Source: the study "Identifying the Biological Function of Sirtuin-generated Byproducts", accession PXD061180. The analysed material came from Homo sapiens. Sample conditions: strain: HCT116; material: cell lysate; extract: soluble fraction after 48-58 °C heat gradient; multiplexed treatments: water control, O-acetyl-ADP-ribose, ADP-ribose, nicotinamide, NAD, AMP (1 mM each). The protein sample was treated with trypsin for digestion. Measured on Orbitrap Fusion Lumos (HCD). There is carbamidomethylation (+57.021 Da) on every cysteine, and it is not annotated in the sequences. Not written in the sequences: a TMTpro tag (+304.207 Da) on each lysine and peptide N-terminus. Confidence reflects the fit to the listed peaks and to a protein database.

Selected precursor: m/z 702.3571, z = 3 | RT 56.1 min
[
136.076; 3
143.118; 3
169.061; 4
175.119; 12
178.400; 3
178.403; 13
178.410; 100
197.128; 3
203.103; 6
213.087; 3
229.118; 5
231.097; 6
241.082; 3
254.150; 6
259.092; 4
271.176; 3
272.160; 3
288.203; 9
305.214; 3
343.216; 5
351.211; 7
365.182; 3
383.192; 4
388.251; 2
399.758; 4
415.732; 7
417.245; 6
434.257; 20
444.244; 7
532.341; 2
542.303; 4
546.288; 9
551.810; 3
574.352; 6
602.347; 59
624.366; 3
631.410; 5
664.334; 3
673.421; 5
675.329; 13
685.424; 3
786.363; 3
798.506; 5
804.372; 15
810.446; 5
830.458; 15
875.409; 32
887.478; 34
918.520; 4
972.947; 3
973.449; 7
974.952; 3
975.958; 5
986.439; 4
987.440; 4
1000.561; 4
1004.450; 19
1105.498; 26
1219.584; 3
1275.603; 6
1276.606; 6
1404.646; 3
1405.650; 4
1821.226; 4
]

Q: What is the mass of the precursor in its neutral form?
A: Neutral mass: 2104.049 Da; formula: (m/z − 1.00728) × 3.

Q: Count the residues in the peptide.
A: The peptide has 16 residues.

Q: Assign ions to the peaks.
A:
175.119 → y1
288.203 → y2
417.245 → y3
546.288 → y4
675.329 → y5
804.372 → y6
875.409 → y7
1004.450 → y8
1105.498 → y9
1275.603 → y11
1404.646 → y12
434.257 → b1
602.347 → b3
830.458 → b5
887.478 → b6
1000.561 → b7
271.176 → y2-NH3
786.363 → y6-H2O
986.439 → y8-H2O
574.352 → a3
203.103 → int TE-CO
213.087 → int TE-H2O
229.118 → int VE
231.097 → int TE
241.082 → int EE-H2O
254.150 → int GLT-H2O
259.092 → int EE
272.160 → int GLT
305.214 → cleaved tag
987.440 → y8-H2O M+1
1276.606 → y11 M+1
1405.650 → y12 M+1

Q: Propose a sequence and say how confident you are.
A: T[Formyl]PAVEGLTEAEEEELR (good, 90%)